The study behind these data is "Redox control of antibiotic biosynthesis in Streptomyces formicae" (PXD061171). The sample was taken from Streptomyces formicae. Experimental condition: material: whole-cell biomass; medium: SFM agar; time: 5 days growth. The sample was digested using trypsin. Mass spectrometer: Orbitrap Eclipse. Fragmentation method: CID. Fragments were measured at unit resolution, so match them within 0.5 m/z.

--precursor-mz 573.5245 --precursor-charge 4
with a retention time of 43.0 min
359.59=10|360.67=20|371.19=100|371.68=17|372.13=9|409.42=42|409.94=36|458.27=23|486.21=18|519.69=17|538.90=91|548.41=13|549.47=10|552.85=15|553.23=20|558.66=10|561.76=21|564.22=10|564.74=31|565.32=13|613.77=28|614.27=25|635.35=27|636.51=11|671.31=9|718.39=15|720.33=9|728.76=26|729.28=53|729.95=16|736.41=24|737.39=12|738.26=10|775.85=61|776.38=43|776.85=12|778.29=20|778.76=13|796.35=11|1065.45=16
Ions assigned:
m/z 458.27: y4+
m/z 371.19: y6++
m/z 565.32: y10++
m/z 613.77: y11++
m/z 409.94: y11+++
m/z 671.31: y12++
m/z 729.28: y13++
m/z 778.29: y14++
m/z 553.23: y15+++
m/z 564.22: b3+
m/z 635.35: b4+
m/z 736.41: b5+
m/z 1065.45: b8+
m/z 775.85: b13++
m/z 718.39: b5-H2O+
m/z 636.51: b4+ M+1
m/z 737.39: b5+ M+1
Likeliest peptide: [TMTpro]-SGDATVDDPHGGHPWGPER [99%]
Modifications: a TMTpro tag on the N-terminus
Calculated mass: 2290.0688 Da
Precursor mass error: +0.1 ppm
Bond coverage: 9 of 18
Source protein: Putative membrane-associated oxidoreductase (KY5_2033, A0A291Q5N6)
Location: 35-53
Taxon: Streptomyces formicae
Order not fixed by the main ion series: S1-D3, H10-H13, P14-W15, G16-R19